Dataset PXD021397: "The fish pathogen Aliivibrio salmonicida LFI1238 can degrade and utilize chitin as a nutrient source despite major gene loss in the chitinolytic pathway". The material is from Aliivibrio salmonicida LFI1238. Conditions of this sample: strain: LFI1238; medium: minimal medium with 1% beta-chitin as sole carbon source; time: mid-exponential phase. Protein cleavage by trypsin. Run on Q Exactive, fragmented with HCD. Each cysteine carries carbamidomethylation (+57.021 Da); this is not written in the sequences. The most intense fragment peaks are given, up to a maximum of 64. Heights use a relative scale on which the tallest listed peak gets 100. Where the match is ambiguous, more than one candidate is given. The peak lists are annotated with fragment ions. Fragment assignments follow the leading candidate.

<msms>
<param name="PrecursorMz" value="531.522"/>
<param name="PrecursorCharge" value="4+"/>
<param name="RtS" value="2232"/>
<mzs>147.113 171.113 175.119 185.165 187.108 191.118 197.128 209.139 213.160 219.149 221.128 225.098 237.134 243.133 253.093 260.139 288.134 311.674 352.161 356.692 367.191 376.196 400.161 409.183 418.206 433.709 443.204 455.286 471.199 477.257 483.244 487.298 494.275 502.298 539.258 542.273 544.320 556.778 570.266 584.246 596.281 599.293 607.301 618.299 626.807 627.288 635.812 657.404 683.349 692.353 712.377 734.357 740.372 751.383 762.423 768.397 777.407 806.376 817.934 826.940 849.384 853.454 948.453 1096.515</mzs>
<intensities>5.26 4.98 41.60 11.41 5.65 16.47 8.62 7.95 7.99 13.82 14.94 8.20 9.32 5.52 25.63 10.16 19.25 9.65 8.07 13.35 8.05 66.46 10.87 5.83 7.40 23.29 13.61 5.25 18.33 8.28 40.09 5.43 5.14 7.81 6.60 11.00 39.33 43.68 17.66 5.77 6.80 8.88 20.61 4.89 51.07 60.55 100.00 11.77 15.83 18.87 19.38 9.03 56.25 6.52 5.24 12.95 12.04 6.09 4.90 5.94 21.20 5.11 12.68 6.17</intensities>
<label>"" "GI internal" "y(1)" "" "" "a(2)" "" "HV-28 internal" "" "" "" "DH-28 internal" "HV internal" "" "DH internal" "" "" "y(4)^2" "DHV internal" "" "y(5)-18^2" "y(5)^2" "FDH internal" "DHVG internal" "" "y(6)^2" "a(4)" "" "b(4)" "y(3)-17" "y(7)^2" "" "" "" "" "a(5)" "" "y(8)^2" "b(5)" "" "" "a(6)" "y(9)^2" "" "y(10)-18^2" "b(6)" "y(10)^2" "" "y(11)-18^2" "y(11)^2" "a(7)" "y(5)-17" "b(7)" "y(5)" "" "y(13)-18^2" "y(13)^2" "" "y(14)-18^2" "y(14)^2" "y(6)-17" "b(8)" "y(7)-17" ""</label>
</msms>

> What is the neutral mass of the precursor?
2122.059 Da, the result of (m/z minus 1.00728) times 4.

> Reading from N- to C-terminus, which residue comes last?
Arginine, symbol R.

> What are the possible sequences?
AFDHVGIIGTFVDEQYRR
Match confidence: 99%
Probably mixed in: LVLEVQQQIGGGVVR (3+), giving 213.16 is b(2) | 455.29 is b(4) | 487.30 is y(5) | 544.32 is y(6) | 657.40 is y(7)